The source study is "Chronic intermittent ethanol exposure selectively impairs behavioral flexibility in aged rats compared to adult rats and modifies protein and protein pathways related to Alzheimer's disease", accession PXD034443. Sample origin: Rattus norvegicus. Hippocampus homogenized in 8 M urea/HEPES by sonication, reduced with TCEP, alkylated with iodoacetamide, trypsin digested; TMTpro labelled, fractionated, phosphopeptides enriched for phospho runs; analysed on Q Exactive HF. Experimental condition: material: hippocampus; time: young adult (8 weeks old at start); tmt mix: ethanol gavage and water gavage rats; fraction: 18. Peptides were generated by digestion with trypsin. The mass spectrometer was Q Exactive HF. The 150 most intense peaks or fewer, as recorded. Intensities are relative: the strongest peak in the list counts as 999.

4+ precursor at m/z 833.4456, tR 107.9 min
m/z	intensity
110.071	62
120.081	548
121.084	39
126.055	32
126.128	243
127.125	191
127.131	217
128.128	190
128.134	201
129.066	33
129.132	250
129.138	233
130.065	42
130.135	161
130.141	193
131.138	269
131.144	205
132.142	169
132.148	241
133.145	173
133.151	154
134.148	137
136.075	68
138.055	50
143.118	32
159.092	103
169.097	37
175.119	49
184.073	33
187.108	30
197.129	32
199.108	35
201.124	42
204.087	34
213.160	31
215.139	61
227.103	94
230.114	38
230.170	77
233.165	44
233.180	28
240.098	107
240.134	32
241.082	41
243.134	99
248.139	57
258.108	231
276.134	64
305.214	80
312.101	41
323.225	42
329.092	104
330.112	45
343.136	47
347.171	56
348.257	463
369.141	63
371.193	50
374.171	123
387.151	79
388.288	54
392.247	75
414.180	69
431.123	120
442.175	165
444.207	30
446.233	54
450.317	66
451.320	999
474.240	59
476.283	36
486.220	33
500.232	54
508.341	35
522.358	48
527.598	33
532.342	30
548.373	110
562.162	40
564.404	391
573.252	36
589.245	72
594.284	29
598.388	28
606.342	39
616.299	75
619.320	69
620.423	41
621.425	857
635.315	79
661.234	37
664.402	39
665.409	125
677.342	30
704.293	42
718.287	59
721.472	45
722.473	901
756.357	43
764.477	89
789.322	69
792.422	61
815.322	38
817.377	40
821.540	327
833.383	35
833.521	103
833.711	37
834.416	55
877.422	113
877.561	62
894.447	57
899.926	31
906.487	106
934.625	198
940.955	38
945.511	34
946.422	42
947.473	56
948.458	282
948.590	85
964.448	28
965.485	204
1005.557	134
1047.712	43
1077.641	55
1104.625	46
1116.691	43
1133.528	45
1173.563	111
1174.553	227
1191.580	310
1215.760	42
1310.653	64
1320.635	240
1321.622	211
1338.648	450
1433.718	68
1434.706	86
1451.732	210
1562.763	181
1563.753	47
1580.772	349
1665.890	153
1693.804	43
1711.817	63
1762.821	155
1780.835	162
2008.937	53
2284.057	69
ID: QFAPIHAEAPEFIEMSVEQEILVTGIK[TMTpro] (0.99)
PTMs: a TMTpro tag on K27; Molecular formula: C146[13C]7H241N33[15N]2O45S; Precursor mass error: -0.3 ppm; Explained intensity: 74%; Backbone bonds with an ion: 17 of 26; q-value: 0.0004; Measured neutral mass: 3329.753 Da
Peak annotations:
110.071: immonium H
120.081: immonium F
121.084: immonium F iso1
126.128: tag reporter
127.125: tag reporter
127.131: tag reporter
128.128: tag reporter
128.134: tag reporter
129.132: tag reporter
129.138: tag reporter
130.135: tag reporter
130.141: tag reporter
131.138: tag reporter
131.144: tag reporter
132.142: tag reporter
132.148: tag reporter
133.145: tag reporter
133.151: tag reporter
134.148: tag reporter
169.097: int(AP)
187.108: int(SV)
199.108: int(PE-28)
201.124: int(VT)
213.160: int(LV)
215.139: int(IE-28)
227.103: int(PE)
230.114: int(EQ-28)
240.098: int(EQ-18)
243.134: int(IE)
248.139: a2
258.108: int(EQ)
276.134: b2
305.214: tag ion
347.171: b3
369.141: int(EQE-18)
371.193: int(QEI)
374.171: int(PEF)
387.151: int(EQE)
444.207: int(SVEQ)
451.320: y1
474.240: b9-18^2
486.220: int(VEQE)
500.232: int(EQEI)
564.404: y2
616.299: int(PEFIE)
619.320: int(PIHAEA)
621.425: y3
677.342: b6-17
722.473: y4
821.540: y5
877.422: b8-17
894.447: b8
899.926: b16^2
934.625: y6
940.955: b17-17^2
947.473: b9-18
948.458: b9-17
965.485: b9
1047.712: y7
1133.528: b20-18^2
1173.563: b11-18
1174.553: b11-17
1191.580: b11
1310.653: a12
1320.635: b12-18
1321.622: b12-17
1338.648: b12
1433.718: b13-18
1434.706: b13-17
1451.732: b13
1562.763: b14-18
1580.772: b14
1665.890: parent^2
1693.804: b15-18
1711.817: b15
1780.835: b16-18
2008.937: b18-18
2284.057: b20